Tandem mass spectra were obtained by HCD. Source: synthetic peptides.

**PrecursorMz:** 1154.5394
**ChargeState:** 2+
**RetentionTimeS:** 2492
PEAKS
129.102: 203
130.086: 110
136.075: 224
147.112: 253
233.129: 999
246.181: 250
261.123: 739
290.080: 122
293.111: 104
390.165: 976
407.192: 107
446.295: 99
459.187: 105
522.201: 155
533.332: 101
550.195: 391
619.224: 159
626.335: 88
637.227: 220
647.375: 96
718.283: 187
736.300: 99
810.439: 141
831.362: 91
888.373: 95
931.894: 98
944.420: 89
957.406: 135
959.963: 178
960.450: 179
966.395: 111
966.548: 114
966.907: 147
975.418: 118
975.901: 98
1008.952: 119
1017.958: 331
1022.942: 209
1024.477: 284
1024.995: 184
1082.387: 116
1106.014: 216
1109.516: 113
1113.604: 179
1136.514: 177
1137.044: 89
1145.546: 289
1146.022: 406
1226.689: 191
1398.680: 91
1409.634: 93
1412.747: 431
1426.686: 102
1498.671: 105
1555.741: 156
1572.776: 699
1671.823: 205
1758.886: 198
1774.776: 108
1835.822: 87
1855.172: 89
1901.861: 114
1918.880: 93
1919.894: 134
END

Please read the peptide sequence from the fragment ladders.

The uncharged mass of the precursor at m/z 1154.5394 (2+) is 2307.064 Da.

y ladder, starting at 19.018 for water plus a proton, read from the C-terminus:
y1 147.112: +128.094 = K
y2 246.181: +99.069 = V
y4 446.295: +200.114 = a gap, perhaps L/I + S, or T + V
y5 533.332: +87.037 = S
y6 647.375: +114.043 = N
y7 810.439: +163.064 = Y
y8 966.548: +156.109 = R
y9 1113.604: +147.056 = F
y10 1226.689: +113.085 = L/I
y12 1412.747: +186.058 = a gap, perhaps A + D, or E + G
y13 1572.776: +160.029 = C(+57.02)
y15 1758.886: +186.110 = a gap, perhaps S + V
Step from the final y ion to the whole peptide (MH+): 549.19 = a stretch of undetermined residues

The b ladder begins at 1.007 (a proton) and is read from the N-terminus:
b2 261.123: +260.116 = a gap, perhaps L/I + M(+15.99), or P + Y
b3 390.165: +129.042 = E
b4 550.195: +160.030 = C(+57.02)
b5 637.227: +87.032 = S
b6 736.300: +99.073 = V
b? 1082.387: +346.087 = a stretch of undetermined residues

Putting the steps together: <gap 260.116>EC(+57.02)SVC(+57.02)<gap 186.058>LFRYNS<gap 200.114>VK. This is not a full sequence. Each L may be isoleucine.

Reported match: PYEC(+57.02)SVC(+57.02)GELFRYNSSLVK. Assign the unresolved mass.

260.116: PY, 260.116 by calculation
186.058: GE, 186.064 by calculation
200.114: SL, 200.116 by calculation
Peptide mass: 2307.066 Da (calculated).

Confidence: near certain
Identified fragments: y1-H2O (129.102), y1-NH3 (130.086), immonium Y (136.075), y1 (147.112), a2 (233.129), y2 (246.181), b2 (261.123), int(EC(+57.02)) (290.080), int(YE) (293.111), b3 (390.165), y4 (446.295), a4 (522.201), y5 (533.332), b4 (550.195), b5-H2O (619.224), b5 (637.227), y6 (647.375), b6-H2O (718.283), b6 (736.300), y7 (810.439), b13^2+ (831.362), b14^2+ (888.373), b15^2+ (931.894), y16^2+ (959.963), b16-H2O^2+ (966.395), y8 (966.548), b16-NH3^2+ (966.907), b16^2+ (975.418), b17-H2O^2+ (1022.942), y17^2+ (1024.477), b9 (1082.387), y18^2+ (1106.014), y9 (1113.604), precursor-H2O^2+ (1145.546), precursor-NH3^2+ (1146.022), y10 (1226.689), y12 (1412.747), b12 (1498.671), y13-NH3 (1555.741), y13 (1572.776), y14 (1671.823), y15 (1758.886), y16-NH3 (1901.861), y16 (1918.880), y16 M+1 (1919.894)